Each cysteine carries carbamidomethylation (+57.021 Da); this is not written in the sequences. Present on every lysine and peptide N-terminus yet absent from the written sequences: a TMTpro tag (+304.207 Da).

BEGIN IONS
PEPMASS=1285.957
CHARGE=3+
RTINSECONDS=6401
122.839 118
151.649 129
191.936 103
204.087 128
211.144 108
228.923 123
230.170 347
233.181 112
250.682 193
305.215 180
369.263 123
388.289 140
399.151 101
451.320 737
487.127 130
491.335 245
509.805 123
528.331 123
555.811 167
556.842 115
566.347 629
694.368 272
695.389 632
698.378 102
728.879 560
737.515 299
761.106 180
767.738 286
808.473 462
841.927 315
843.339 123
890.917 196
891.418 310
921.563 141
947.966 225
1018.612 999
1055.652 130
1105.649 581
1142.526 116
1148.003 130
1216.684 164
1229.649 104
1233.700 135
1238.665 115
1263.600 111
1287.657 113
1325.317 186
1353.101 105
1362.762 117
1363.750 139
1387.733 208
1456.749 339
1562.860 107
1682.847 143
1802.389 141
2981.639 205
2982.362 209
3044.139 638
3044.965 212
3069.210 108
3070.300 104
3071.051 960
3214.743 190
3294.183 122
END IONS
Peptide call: KGFNGCDS[Phospho]PEPDGEDSLEQSPLLEDK
Assignment confidence: 0.99
Backbone bonds with an ion: 15 of 25; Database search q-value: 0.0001; Protein match: Myocyte-specific enhancer factor 2D (Mef2d, Q63943); Protein positions: 91-116; Observed mass: 3854.849 Da; Order not fixed by the main ion series: G2-N4, C6-D7, S8-E10, P11-D15, S16-L17
Fragment assignments: {"211.144": "PL internal", "305.215": "cleaved tag", "369.263": "b_1++", "399.151": "EPDG internal", "451.320": "y_1", "509.805": "y_6++", "528.331": "b_4++", "556.842": "b_5++", "566.347": "y_2", "694.368": "b_7++", "695.389": "y_3", "728.879": "b_8-H3PO4++", "737.515": "b_1", "808.473": "y_4", "841.927": "b_10-H3PO4++", "890.917": "b_10++", "891.418": "b_10++ M+1", "921.563": "y_5", "947.966": "b_12-H3PO4++", "1018.612": "y_6", "1055.652": "b_4", "1105.649": "y_7", "1216.684": "y_8-NH3", "1233.700": "y_8", "1362.762": "y_9", "1387.733": "b_7", "1456.749": "b_8-H3PO4", "1562.860": "y_11", "1682.847": "b_10-H3PO4"}

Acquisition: organism=Mus musculus. The sample: material: whole brain; time: postnatal day 21; extract: phosphopeptide immunoaffinity enrichment. Protease used: trypsin. Measured on Orbitrap Fusion (HCD).